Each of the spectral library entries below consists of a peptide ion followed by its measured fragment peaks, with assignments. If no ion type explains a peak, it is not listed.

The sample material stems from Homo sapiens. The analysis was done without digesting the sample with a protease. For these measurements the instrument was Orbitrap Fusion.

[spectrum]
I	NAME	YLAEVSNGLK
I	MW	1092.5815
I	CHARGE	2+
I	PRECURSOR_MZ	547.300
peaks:
    84.081, 2 = Imm-K-NH3
    86.097, 15 = Imm-L/I
    129.103, 3 = y1-H2O
    136.077, 20 = Imm-Y
    147.114, 1 = y1
    157.135, 2 = int(LA-CO)
    185.130, 2 = int(LA)
    249.162, 27 = a2
    277.157, 17 = b2
    348.192, 4 = b3
    459.225, 1 = b4-H2O
    477.235, 4 = b4
    576.305, 2 = b5
    617.372, 1 = y6
    800.423, 1 = y8-NH3
    817.449, 62 = y8
    930.534, 2 = y9
    1093.599, 100 = p
Match probability: 98%

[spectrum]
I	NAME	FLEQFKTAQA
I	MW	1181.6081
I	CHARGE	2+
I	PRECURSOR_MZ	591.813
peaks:
    86.095, 5 = Imm-L/I
    101.070, 2 = Imm-Q
    120.080, 14 = Imm-F
    200.103, 2 = y2-H2O
    201.087, 2 = y2-NH3
    218.114, 2 = y2
    233.165, 12 = a2
    261.160, 5 = b2
    390.202, 2 = b3
    518.261, 2 = b4
    518.295, 2 = y5
    538.776, 1 = b9-NH3 2+
    582.809, 1 = p-H2O 2+
    665.360, 4 = y6
    776.395, 2 = b6-NH3
    793.422, 5 = b6
    904.457, 1 = y8-H2O
    922.463, 14 = y8
    965.510, 3 = b8
    1093.570, 11 = b9
    1182.616, 100 = p
Match probability: 99%

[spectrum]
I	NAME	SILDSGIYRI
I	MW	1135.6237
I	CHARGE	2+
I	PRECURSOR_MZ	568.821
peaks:
    86.096, 22 = Imm-L/I
    132.102, 3 = y1
    136.076, 10 = Imm-Y
    173.129, 43 = a2
    201.124, 20 = b2
    229.118, 2 = int(LD)
    258.145, 1 = int(SGI)
    271.177, 1 = y2-NH3
    288.204, 1 = y2
    314.208, 4 = b3
    373.173, 1 = int(LDSG)
    429.236, 3 = b4
    434.241, 2 = y3-NH3
    451.267, 7 = y3
    516.269, 3 = b5
    564.353, 3 = y4
    573.288, 1 = b6
    621.373, 10 = y5
    686.376, 2 = b7
    708.405, 34 = y6
    805.422, 5 = y7-H2O
    823.432, 48 = y7
    918.506, 2 = y8-H2O
    936.516, 82 = y8
    1005.534, 15 = b9
    1136.632, 100 = p
Match probability: 99%

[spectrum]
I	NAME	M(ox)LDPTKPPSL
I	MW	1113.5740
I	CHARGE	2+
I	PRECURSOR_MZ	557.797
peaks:
    84.081, 4 = Imm-K-NH3
    86.097, 14 = Imm-L/I
    132.103, 1 = y1
    197.130, 3 = b2-CH4SO
    233.134, 9 = a2
    261.130, 8 = b2
    312.158, 3 = b3-CH4SO
    316.189, 4 = y3
    327.205, 2 = int(PTK)
    358.147, 1 = b3-H2O
    370.225, 2 = y7 2+
    376.157, 11 = b3
    413.244, 27 = y4
    442.233, 1 = int(DPTK)
    492.254, 1 = b9 2+
    541.339, 2 = y5
    702.357, 4 = b6
    739.442, 23 = y7
    854.469, 9 = y8
    1114.590, 100 = p
Match probability: 99%